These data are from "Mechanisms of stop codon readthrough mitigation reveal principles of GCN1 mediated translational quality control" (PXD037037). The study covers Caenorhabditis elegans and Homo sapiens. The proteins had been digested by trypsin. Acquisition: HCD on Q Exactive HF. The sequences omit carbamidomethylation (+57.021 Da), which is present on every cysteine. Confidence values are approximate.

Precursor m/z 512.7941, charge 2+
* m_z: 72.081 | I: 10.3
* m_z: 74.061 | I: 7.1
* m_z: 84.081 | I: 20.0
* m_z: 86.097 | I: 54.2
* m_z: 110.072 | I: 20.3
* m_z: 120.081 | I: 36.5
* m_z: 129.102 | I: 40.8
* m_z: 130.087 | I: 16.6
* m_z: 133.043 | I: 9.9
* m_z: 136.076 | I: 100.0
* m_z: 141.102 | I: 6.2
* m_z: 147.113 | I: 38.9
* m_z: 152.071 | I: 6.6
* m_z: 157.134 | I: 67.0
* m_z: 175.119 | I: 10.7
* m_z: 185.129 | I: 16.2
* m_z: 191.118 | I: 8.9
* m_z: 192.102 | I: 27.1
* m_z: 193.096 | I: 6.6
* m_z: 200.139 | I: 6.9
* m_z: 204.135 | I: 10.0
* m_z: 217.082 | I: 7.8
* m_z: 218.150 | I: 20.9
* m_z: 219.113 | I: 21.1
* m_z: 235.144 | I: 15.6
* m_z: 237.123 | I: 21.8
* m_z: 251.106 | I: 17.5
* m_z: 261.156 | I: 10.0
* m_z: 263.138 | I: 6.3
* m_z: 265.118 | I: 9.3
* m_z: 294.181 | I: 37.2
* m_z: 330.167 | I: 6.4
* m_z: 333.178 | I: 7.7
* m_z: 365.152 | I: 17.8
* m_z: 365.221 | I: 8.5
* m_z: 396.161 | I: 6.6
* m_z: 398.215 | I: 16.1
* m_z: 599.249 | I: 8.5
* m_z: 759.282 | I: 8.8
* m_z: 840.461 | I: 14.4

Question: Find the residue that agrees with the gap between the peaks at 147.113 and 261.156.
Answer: With a residue mass of 114.043, asparagine (N) matches the gap of 114.043.

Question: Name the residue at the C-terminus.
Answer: Lysine, i.e. K.

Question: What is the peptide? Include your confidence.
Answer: AISEIIHNK
Est. probability: 0.98

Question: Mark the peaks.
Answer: 157.134 = a2 | 86.097 = immonium L/I | 129.102 = y1-18 | 147.113 = y1 | 110.072 = immonium H | 84.081 = immonium K-17 | 130.087 = y1-17 | 185.129 = b2 | 398.215 = y3 | 840.461 = y7 | 261.156 = y2 | 330.167 = ISE internal

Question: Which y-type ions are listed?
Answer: y1, y2, y3 and y7.

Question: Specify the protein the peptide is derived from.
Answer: Putative UDP-glucuronosyltransferase ugt-46 (ugt-46, Q10941, Caenorhabditis elegans), residues 428 to 436.

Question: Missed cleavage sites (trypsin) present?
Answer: Count: 0.